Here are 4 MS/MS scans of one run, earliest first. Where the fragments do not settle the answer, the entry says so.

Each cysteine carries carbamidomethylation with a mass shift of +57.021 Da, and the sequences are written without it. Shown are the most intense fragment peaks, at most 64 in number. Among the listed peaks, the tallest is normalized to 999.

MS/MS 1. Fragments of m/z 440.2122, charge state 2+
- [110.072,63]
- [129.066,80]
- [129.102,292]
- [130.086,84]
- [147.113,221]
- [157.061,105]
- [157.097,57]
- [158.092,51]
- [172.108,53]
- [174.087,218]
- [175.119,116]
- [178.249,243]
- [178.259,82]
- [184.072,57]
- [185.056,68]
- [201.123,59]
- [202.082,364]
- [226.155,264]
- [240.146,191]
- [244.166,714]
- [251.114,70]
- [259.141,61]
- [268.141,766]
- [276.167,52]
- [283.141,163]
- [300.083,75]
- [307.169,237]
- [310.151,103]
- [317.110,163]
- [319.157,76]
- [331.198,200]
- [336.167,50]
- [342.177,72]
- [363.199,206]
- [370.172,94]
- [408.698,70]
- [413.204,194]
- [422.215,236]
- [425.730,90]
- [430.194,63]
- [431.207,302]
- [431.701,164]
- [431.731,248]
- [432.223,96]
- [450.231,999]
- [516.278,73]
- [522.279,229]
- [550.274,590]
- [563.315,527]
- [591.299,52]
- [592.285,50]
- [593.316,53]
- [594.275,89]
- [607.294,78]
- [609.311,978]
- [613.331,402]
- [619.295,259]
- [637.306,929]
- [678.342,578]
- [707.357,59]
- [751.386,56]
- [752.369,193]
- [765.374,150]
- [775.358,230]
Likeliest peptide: NSDISSTR
Posterior probability: 99%
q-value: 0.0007 | Order taken from the database: none
Annotation:
m/z 158.092: y1-NH3
m/z 174.087: a2
m/z 175.119: y1
m/z 184.072: b2-H2O
m/z 185.056: b2-NH3
m/z 202.082: b2
m/z 259.141: y2-NH3
m/z 276.167: y2
m/z 300.083: b3-NH3
m/z 317.110: b3
m/z 363.199: y3
m/z 430.194: b4
m/z 431.207: precursor-H2O++
m/z 431.701: precursor-NH3++
m/z 432.223: y4-H2O
m/z 450.231: y4
m/z 563.315: y5
m/z 678.342: y6
m/z 765.374: y7

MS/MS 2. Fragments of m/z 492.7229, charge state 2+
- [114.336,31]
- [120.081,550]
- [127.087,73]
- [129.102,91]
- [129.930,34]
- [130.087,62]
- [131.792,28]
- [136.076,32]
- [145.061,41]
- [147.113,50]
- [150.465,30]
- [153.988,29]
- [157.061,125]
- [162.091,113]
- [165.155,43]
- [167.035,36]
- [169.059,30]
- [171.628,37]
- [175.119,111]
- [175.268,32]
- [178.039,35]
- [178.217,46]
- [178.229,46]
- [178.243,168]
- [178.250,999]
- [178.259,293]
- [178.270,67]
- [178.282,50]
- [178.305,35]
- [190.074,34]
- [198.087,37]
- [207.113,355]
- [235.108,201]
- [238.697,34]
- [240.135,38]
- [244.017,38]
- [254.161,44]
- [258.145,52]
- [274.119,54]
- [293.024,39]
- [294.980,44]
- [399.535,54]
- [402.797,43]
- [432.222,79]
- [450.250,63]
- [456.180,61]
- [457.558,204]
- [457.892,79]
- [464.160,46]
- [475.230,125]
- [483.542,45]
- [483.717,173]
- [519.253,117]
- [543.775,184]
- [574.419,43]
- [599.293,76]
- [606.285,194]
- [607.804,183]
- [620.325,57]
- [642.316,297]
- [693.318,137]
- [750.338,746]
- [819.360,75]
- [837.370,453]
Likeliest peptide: not identified

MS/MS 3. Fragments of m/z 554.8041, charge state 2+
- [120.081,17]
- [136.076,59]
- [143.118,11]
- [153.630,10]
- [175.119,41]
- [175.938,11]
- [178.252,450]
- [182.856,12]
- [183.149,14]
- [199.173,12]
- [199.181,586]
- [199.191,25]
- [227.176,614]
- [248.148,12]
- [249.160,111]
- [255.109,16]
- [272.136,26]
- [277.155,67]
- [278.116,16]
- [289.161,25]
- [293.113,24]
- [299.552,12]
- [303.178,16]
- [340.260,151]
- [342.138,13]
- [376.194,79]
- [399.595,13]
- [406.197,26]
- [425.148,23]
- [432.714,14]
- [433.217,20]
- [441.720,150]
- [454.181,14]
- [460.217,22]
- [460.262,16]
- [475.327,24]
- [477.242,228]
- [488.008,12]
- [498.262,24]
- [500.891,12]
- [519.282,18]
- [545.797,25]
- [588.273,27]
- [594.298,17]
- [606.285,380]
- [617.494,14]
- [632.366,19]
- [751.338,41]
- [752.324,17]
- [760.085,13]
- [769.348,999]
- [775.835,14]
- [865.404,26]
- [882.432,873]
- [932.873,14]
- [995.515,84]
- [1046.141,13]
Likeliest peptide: LLIYDASSRA
Posterior probability: 85%
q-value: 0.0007 | Order taken from the database: D5-A10
Annotation:
m/z 136.076: immonium Y
m/z 199.181: a2
m/z 227.176: b2
m/z 249.160: IY-CO internal
m/z 277.155: IY internal
m/z 340.260: b3
m/z 432.714: y8-H2O++
m/z 441.720: y8++
m/z 498.262: y9++
m/z 545.797: precursor-H2O++
m/z 588.273: y6-H2O
m/z 606.285: y6
m/z 751.338: y7-H2O
m/z 752.324: y7-NH3
m/z 769.348: y7
m/z 865.404: y8-NH3
m/z 882.432: y8
m/z 995.515: y9

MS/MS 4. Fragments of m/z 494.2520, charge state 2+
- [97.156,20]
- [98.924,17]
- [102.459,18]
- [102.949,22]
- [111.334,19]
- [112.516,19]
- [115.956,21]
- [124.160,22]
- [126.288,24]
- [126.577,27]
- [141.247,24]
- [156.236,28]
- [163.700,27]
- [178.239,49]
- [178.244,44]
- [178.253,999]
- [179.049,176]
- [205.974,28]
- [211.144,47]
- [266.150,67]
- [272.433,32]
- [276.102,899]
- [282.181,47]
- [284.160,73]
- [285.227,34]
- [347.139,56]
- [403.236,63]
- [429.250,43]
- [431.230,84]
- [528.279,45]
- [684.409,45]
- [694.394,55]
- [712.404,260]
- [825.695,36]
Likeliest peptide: unidentified

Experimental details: The sample analysed here came from Homo sapiens. Peptides were generated by digestion with trypsin. Peptides were fragmented with HCD and the spectra were recorded on Orbitrap Fusion Lumos.